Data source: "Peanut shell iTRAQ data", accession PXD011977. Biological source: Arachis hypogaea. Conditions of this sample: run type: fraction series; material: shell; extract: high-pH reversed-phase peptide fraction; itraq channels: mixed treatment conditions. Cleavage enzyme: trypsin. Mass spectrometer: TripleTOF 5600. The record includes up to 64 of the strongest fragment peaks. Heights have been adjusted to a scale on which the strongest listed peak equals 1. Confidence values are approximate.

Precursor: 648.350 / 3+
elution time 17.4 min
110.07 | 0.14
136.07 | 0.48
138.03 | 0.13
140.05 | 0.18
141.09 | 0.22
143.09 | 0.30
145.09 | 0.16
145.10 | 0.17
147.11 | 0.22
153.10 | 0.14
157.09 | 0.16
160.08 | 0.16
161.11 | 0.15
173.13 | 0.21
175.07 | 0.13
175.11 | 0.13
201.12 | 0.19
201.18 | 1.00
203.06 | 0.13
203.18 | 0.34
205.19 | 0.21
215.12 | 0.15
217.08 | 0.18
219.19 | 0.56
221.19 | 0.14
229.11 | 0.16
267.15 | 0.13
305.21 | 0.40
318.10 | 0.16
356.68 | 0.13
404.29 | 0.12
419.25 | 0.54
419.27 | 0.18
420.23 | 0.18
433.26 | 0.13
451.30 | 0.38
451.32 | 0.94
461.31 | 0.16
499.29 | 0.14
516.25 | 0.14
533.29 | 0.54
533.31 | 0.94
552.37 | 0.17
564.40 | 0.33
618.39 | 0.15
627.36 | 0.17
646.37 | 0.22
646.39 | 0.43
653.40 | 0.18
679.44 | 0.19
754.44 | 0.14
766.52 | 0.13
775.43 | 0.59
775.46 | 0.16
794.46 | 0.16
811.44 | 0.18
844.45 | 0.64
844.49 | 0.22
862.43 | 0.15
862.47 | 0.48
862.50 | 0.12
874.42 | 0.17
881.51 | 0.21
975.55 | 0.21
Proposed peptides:
1) [iTRAQ8plex]-NNLESISSDDLK[iTRAQ8plex] | 0.99
Elemental formula: C68[13C]14H139N21[15N]2O30 | Share of listed intensity explained: 36% | Source protein: Histidine--tRNA ligase, cytoplasmic (Ahy_A04g021479, A0A445DKF6) | Organism: Arachis hypogaea | Measured neutral mass: 1942.028 Da | Residues whose order the peaks leave open: none
Explained peaks: 318.10: internal SDD; 419.25: b1; 451.32: y1; 533.31: b2; 564.40: y2; 618.39: a3; 646.39: b3; 679.44: y3; 775.43: b4; 794.46: y4; 844.45: b5-18; 862.47: b5; 881.51: y5; 975.55: b6